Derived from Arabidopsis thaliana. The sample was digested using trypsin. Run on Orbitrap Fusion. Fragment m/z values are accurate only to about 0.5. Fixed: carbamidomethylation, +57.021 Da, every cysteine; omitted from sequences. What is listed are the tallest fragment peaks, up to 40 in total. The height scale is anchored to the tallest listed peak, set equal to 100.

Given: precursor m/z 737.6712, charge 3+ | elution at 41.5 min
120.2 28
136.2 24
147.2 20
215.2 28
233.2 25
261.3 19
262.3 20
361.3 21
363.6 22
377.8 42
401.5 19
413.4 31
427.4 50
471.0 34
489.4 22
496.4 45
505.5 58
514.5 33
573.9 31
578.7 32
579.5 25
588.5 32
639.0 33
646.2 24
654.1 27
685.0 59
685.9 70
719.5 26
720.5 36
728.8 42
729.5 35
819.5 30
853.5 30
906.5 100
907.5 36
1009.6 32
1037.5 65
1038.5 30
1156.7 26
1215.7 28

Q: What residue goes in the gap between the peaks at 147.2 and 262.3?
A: Observed 115.1, residue mass 115.0, matched to aspartate (D).

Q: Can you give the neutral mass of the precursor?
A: 2209.992 Da. Working: subtract the proton mass 1.00728 from the m/z, then multiply by 3.

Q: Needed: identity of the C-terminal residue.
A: It is lysine (K).

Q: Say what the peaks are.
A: 147.2 (y1); 262.3 (y2); 361.3 (y3); 819.5 (y7); 906.5 (y8); 1037.5 (y9); 729.5 (y13²⁺); 685.0 (y18³⁺); 377.8 (b7²⁺); 853.5 (b8); 427.4 (b8²⁺); 471.0 (b9²⁺); 514.5 (b10²⁺); 505.5 (b10-H2O²⁺); 1156.7 (b11-H2O); 120.2 (immonium F); 136.2 (immonium Y); 907.5 (y8+i); 1038.5 (y9+i)

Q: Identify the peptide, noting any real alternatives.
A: GTHSHAYVSSFMSTDEIVDK
Estimated confidence: almost certain
Lower-ranked matches: n/a